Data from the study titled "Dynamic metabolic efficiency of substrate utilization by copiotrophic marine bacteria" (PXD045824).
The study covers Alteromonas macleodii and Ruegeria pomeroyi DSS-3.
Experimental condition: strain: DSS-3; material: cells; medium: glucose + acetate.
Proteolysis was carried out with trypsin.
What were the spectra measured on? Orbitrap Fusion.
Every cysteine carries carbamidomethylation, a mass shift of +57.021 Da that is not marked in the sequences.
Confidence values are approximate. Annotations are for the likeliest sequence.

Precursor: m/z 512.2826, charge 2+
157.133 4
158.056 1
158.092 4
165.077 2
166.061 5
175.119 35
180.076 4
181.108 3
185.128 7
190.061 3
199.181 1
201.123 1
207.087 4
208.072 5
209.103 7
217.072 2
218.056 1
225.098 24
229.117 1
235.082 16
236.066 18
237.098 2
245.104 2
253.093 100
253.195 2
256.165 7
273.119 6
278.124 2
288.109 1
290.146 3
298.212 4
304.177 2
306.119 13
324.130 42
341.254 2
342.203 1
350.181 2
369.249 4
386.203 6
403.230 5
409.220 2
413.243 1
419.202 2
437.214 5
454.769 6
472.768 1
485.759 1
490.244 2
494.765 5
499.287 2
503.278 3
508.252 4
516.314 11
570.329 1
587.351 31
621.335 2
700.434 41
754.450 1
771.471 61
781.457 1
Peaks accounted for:
175.119	y1 +R
290.146	y2 +D
403.230	y3 +L
516.314	y4 +L
587.351	y5 +A
700.434	y6 +L
771.471	y7 +A
454.769	y8 2+ +H
253.093	b2 +DH
324.130	b3 +A
437.214	b4 +L
508.252	b5 +A
621.335	b6 +L
158.092	y1-NH3
273.119	y2-NH3
386.203	y3-NH3
499.287	y4-NH3
570.329	y5-NH3
754.450	y7-NH3
235.082	b2-H2O
306.119	b3-H2O
419.202	b4-H2O
490.244	b5-H2O
225.098	a2
409.220	a4
503.278	prec-H2O 2+
157.133	int AL-CO
181.108	int HA-CO
185.128	int AL
201.123	int LD-CO
209.103	int HA
229.117	int LD
256.165	int ALA
298.212	int LAL
342.203	int LLD
369.249	int ALAL
Potential peptides: {"DHALALLDR": 0.99}
PTMs: none
Formula: C44H74N14O14
Error: -0.2 ppm
Intensity explained: 87%
Backbone bonds with an ion: 8 of 8
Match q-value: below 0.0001